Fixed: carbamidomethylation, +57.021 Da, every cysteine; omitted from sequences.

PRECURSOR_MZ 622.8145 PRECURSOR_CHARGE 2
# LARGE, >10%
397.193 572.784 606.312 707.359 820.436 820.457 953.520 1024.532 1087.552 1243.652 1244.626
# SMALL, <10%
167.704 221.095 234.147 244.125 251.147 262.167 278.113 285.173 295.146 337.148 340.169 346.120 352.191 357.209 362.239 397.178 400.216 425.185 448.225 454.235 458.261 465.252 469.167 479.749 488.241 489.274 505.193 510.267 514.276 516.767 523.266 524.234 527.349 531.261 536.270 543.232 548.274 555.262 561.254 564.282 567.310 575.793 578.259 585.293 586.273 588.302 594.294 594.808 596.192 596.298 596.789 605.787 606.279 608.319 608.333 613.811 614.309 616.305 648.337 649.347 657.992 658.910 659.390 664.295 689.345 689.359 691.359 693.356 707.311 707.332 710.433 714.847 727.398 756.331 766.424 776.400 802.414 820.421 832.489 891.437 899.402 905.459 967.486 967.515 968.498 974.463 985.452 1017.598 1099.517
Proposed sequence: GYGFITEDKSK
How sure: almost certain
Modifications: none; Elemental formula: C56H85N13O19; Precursor error: +4.8 ppm; Bonds covered: 8 of 10; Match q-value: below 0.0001; Protein's organism: Chryseobacterium nematophagum; Order taken from the database: E7-D8, S10-K11
Ions assigned: b(2) 221.095 | y(2) 234.147 | b(3) 278.113 | y(5)-NH3^2 295.146 | y(3) 362.239 | b(4) 425.185 | y(10)-H2O^2 585.293 | y(5)-H2O 588.302 | y(10)^2 594.294 | y(5) 606.312 | parent-H2O^2 613.811 | parent-NH3^2 614.309 | y(6)-H2O 689.345 | y(6) 707.359 | y(7) 820.436 | y(8) 967.515 | y(9) 1024.532 | parent 1244.626

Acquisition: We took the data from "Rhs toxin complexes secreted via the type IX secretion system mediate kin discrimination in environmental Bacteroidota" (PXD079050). Source organism: Chryseobacterium nematophagum. Experimental condition: material: culture supernatant (secreted proteins); genotype: wild type; time: overnight culture; extract: TCA precipitation. Enzymatic digestion was performed using trypsin. Instrument for these spectra: timsTOF HT.